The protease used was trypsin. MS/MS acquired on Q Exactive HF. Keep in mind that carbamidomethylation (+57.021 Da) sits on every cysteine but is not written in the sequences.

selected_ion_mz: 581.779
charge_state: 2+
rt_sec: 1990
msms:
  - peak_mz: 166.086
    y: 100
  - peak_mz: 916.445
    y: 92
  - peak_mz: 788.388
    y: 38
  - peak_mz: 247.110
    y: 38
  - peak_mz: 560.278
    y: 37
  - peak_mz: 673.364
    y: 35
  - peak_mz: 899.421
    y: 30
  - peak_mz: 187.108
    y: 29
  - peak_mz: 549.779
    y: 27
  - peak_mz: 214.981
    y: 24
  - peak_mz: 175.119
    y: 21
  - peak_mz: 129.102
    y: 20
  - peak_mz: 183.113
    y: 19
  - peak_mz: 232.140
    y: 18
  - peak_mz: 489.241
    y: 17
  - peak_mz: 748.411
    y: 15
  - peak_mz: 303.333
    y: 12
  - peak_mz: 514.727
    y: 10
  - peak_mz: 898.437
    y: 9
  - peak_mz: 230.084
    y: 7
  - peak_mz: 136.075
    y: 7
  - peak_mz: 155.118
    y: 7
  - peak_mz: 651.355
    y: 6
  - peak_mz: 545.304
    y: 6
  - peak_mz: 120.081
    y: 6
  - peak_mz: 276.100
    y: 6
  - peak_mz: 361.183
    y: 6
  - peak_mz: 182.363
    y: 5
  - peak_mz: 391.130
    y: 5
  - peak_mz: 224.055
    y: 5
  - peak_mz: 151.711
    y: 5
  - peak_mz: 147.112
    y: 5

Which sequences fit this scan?
VM[+15.9949]QDLAQEGR (confidence 0.99)

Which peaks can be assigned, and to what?
175.119 (y1), 183.113 (b2-CH4SO), 232.140 (y2), 247.110 (b2), 276.100 (M[+15.9949]Q internal), 361.183 (y3), 391.130 (M[+15.9949]QD internal), 489.241 (y4), 549.779 (precursor-CH4SO++), 560.278 (y5), 673.364 (y6), 788.388 (y7), 898.437 (y8-H2O), 899.421 (y8-NH3), 916.445 (y8)

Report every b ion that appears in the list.
b2.

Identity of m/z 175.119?
m/z 175.119 corresponds to y1, i.e. the last residue (R), charge 1+.

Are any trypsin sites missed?
No missed sites.